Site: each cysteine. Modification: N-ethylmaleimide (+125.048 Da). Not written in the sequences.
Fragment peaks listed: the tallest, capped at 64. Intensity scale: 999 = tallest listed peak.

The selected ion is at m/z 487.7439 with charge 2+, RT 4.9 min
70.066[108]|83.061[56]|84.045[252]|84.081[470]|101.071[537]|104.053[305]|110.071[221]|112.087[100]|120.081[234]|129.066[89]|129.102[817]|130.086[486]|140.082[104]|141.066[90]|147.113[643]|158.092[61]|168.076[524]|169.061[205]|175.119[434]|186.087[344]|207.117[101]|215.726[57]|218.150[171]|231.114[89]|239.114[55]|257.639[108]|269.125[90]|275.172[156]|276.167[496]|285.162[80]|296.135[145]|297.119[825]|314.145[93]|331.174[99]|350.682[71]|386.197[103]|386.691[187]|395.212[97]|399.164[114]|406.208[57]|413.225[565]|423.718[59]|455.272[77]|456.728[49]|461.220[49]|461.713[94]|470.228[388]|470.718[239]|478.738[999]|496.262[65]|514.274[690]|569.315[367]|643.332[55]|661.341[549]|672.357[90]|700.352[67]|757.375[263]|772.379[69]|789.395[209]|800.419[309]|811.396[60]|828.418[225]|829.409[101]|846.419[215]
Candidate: QGQFTHTR (confidence 0.99)
Theoretical neutral mass: 973.4730 Da; Error: +0.3 ppm; Share of listed intensity explained: 59%; Bonds covered: 7 of 7; From protein: Ryanodine receptor 2 (Ryr2, B0LPN4); Protein's organism: Rattus norvegicus
Marked peaks:
  84.045 Imm-Q-NH3
  101.071 a1
  110.071 Imm-H
  112.087 Imm-R-NH3
  120.081 Imm-F
  158.092 a2
  168.076 b2-H2O
  169.061 b2-NH3
  175.119 y1
  186.087 b2
  239.114 int TH
  257.639 y4++
  276.167 y2
  296.135 b3-H2O
  297.119 b3-NH3
  314.145 b3
  331.174 y5++
  386.197 y6-H2O++
  386.691 y6-NH3++
  395.212 y3-H2O
  413.225 y3
  423.718 y7++
  461.220 b4
  478.738 parent-H2O++
  496.262 y4-H2O
  514.274 y4
  643.332 y5-H2O
  661.341 y5
  772.379 y6-NH3
  789.395 y6
  828.418 y7-H2O
  846.419 y7
Likely interfering peptide: RVQANMGAK, 2+, precursor 487.76. Ions: y1 147.113, y2 218.150, y3 275.172, y4 406.208, b4 455.272, b5 569.315, b6 700.352, b7 757.375

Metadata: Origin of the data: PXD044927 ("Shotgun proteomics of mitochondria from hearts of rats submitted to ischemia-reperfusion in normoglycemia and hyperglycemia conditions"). Species of origin: Rattus norvegicus. Sample details: material: cardiac mitochondria; treatment: ex vivo ischemia-reperfusion; medium: hyperglycemic Krebs-Henseleit buffer. The digesting enzyme was trypsin. The instrument in this experiment was Q Exactive HF.